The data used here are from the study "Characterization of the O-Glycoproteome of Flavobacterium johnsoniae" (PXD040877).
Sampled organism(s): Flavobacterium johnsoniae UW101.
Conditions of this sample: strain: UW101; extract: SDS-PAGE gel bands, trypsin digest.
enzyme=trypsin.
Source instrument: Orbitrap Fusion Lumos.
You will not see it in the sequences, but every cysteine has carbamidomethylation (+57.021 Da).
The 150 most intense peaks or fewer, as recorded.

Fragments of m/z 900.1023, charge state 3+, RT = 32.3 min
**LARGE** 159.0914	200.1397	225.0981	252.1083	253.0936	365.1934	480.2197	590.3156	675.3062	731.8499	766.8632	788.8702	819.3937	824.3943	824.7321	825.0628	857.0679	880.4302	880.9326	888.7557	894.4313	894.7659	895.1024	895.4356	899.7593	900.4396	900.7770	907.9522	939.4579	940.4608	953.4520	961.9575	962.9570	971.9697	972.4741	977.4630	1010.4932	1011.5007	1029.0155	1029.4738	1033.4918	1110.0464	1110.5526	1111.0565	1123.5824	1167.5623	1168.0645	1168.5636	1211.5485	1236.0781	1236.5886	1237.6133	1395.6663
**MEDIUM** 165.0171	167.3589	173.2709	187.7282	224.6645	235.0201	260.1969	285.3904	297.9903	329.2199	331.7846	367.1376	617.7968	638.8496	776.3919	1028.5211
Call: INHDYIERPGEHNLAYWENSLK [99%]
Modified residues: none | Formula: C121H176N34O37 | Calculated mass: 2697.2936 Da | Matched intensity: 72% | Bond coverage: 12 of 21 | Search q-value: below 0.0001 | From protein: Candidate esterase Carbohydrate esterase family 1 (Fjoh_4810, A5FAG7) | Protein's organism: Flavobacterium johnsoniae | Precursor neutral mass: 2697.285 Da | Residues the ladder does not order: I1-N2, E7-H12, E18-S20, L21-K22
What each peak is: 159.0914: Imm-W, 200.1397: a2+, 225.0981: int HD-CO, 252.1083: int NH, 253.0936: int HD, 260.1969: y2+, 329.2199: y3-H2O+, 365.1934: b3+, 367.1376: int NHD, 480.2197: b4+, 590.3156: y5+, 776.3919: y6+, 824.3943: y20+++, 824.7321: y20+++ M+1, 825.0628: y20+++ M+2, 880.4302: b15++, 880.9326: b15++ M+1, 894.4313: p-NH3+++, 894.7659: p-NH3+++ M+1, 895.1024: p-NH3+++ M+2, 895.4356: p-NH3+++ M+3, 939.4579: y7+, 940.4608: y7+ M+1, 953.4520: b16-NH3++, 961.9575: b16++, 962.9570: y16-H2O++, 971.9697: y16++, 972.4741: y16++ M+1, 1010.4932: y8+, 1011.5007: y8+ M+1, 1028.5211: y17++, 1029.0155: y17++ M+1, 1110.0464: y18++, 1110.5526: y18++ M+1, 1111.0565: y18++ M+2, 1123.5824: y9+, 1167.5623: y19++, 1168.0645: y19++ M+1, 1168.5636: y19++ M+2, 1211.5485: b20-NH3++, 1236.0781: y20++, 1236.5886: y20++ M+1, 1237.6133: y10+